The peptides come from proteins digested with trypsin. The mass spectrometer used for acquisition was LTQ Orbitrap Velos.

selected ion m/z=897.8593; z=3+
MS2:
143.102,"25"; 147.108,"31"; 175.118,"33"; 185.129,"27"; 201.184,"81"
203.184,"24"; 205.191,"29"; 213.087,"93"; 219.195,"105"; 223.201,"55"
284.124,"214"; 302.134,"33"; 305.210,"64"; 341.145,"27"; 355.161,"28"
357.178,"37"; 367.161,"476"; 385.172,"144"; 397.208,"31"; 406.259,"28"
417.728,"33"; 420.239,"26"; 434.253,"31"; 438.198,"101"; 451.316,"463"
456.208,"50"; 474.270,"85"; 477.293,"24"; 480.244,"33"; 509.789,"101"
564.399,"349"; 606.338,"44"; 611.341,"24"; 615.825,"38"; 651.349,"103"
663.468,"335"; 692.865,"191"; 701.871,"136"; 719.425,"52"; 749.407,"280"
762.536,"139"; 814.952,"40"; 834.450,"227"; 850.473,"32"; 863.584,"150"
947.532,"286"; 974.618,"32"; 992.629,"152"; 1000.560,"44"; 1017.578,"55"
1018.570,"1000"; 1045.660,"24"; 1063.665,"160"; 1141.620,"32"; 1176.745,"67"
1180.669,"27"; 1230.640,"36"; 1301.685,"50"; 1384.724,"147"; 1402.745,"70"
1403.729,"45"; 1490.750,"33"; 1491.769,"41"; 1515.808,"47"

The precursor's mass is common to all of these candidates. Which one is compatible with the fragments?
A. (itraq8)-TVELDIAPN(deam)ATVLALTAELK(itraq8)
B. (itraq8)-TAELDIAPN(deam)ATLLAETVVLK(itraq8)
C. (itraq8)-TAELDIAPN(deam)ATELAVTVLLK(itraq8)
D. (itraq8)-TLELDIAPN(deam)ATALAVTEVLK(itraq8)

B; (itraq8)-TAELDIAPN(deam)ATLLAETVVLK(itraq8). Matching b and y ions: 3 for A, 19 for B, 12 for C and 8 for D.

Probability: 0.95
Explained peaks: internal IA at 185.129, internal PN(deam) at 213.087, internal APN(deam) at 284.124, internal AET at 302.134, whole tag at 305.210, internal APN(deam)A at 355.161, internal PN(deam)AT at 385.172, internal DIAP at 397.208, b1+ at 406.259, y1+ at 451.316, b2+ at 477.293, y2+ at 564.399, b3+ at 606.338, internal PN(deam)ATLL at 611.341, y3+ at 663.468, b4+ at 719.425, y4+ at 762.536, b5+ at 834.450, y5+ at 863.584, b6+ at 947.532, y6-H2O+ at 974.618, y6+ at 992.629, b7-H2O+ at 1000.560, b7+ at 1018.570, y7-H2O+ at 1045.660, y7+ at 1063.665, y8+ at 1176.745, b9+ at 1230.640, b10+ at 1301.685, b11-H2O+ at 1384.724, b11+ at 1402.745, b12+ at 1515.808